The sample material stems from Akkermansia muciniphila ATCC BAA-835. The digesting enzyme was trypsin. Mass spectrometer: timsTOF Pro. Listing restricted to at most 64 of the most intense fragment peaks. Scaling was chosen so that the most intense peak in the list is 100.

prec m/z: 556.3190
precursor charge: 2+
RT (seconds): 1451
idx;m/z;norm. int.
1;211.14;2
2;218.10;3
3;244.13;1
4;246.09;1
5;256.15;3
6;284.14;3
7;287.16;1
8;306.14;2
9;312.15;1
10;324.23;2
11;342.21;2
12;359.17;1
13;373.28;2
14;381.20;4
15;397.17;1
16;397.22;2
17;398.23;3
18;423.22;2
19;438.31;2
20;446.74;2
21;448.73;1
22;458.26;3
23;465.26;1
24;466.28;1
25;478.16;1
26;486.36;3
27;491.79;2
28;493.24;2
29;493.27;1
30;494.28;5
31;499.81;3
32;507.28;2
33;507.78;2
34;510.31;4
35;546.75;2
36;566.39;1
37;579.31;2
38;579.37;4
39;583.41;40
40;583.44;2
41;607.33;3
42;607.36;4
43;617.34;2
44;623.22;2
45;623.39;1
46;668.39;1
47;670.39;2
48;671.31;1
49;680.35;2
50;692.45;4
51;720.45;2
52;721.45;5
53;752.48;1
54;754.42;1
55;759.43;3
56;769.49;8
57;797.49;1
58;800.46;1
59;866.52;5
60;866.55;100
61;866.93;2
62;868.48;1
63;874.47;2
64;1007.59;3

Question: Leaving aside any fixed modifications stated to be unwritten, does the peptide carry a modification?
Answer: The answer is no.

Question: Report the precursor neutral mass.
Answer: It is 1110.623 Da, since (m/z − 1.00728) × 2 gives that value.

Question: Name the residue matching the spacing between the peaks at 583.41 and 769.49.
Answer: The gap amounts to 186.08; the matching residue is tryptophan (W) at residue mass 186.08.

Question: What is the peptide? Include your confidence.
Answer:
1. NMPWPILLK (98%)

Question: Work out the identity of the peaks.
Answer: y3 (373.28), y5 (583.41), y6 (769.49), y7 (866.55), y5-NH3 (566.39), a2 (218.10), internal-PI (211.14), internal-PW-CO (256.15), internal-PW (284.14), internal-PIL (324.23), internal-WPI (397.22), internal-PWPI (494.28), internal-WPIL (510.31), internal-PWPIL (607.36)